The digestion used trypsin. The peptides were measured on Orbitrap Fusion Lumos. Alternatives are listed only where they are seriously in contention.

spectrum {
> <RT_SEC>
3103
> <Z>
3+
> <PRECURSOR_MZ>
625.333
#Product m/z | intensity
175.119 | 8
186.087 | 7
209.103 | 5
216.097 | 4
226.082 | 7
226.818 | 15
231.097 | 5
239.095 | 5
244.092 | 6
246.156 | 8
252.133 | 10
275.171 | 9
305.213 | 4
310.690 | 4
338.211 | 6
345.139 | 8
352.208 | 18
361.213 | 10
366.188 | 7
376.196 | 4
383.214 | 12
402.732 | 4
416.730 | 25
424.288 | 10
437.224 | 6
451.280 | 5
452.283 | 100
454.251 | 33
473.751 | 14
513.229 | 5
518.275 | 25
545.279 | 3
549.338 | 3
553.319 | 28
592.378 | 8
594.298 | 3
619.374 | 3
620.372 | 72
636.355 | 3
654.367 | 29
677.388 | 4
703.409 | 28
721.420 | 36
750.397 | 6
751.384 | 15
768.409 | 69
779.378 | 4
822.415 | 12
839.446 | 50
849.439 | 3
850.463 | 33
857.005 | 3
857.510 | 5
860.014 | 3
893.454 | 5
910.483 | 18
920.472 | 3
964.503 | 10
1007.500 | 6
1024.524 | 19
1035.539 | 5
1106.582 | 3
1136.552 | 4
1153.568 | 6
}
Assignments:
175.119 y1 +R
246.156 y2 +A
383.214 y3 +H
454.251 y4 +A
553.319 y5 +V
654.367 y6 +T
768.409 y7 +N
839.446 y8 +A
910.483 y9 +A
1024.524 y10 +N
1153.568 y11 +E
452.283 b1 +[TMTpro]-F
549.338 b2 +P
620.372 b3 +A
721.420 b4 +T
850.463 b5 +E
964.503 b6 +N
1035.539 b7 +A
1106.582 b8 +A
366.188 y3-NH3
437.224 y4-NH3
636.355 y6-H2O
750.397 y7-H2O
751.384 y7-NH3
376.196 y7-NH3²⁺
822.415 y8-NH3
893.454 y9-NH3
1007.500 y10-NH3
1136.552 y11-NH3
703.409 b4-H2O
424.288 a1
592.378 a3
186.087 int NA
209.103 int AH
216.097 int NT
226.082 int EN-H2O
231.097 int TE
244.092 int EN
345.139 int TEN
513.229 int PATEN
305.213 intact tag
Leading candidate: [TMTpro]-FPATENAANTVAHAR (confidence 0.99)
Molecular formula: C75[13C]7H129N23[15N]2O25 | Monoisotopic mass: 1872.9767 Da | Matched intensity: 79% | Cleavages seen: 14 of 14 | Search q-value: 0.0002 | Observed mass: 1872.977 Da